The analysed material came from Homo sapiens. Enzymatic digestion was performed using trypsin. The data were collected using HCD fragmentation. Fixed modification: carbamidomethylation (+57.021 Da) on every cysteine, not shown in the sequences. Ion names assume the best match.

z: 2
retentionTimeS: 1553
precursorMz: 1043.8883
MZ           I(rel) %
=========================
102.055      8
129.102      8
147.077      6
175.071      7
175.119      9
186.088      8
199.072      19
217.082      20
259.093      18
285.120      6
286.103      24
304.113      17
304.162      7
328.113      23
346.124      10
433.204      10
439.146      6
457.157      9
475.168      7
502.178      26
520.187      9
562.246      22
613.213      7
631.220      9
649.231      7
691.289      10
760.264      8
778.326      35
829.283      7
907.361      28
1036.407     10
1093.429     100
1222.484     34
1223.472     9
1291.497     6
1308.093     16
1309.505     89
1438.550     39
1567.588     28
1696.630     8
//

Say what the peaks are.
175.12 = y1, 304.16 = y2, 433.20 = y3, 562.25 = y4, 691.29 = y5, 778.33 = y6, 907.36 = y7, 1036.41 = y8, 1093.43 = y9, 1309.51 = y11, 1438.55 = y12, 1567.59 = y13, 1696.63 = y14, 175.07 = b2, 304.11 = b3, 520.19 = b5, 649.23 = b6, 1291.50 = y11-H2O, 286.10 = b3-H2O, 502.18 = b5-H2O, 631.22 = b6-H2O, 760.26 = b7-H2O, 147.08 = a2, 199.07 = internal SE-H2O, 217.08 = internal SE, 259.09 = internal EE, 328.11 = internal ESE-H2O, 346.12 = internal ESE, 475.17 = internal ESEE, 102.06 = E immonium

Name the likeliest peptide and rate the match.
SSESEEESEGEESEEEER [0.99]

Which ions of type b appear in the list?
b2, b3, b5 and b6.

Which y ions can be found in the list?
y1, y2, y3, y4, y5, y6, y7, y8, y9, y11, y12, y13 and y14.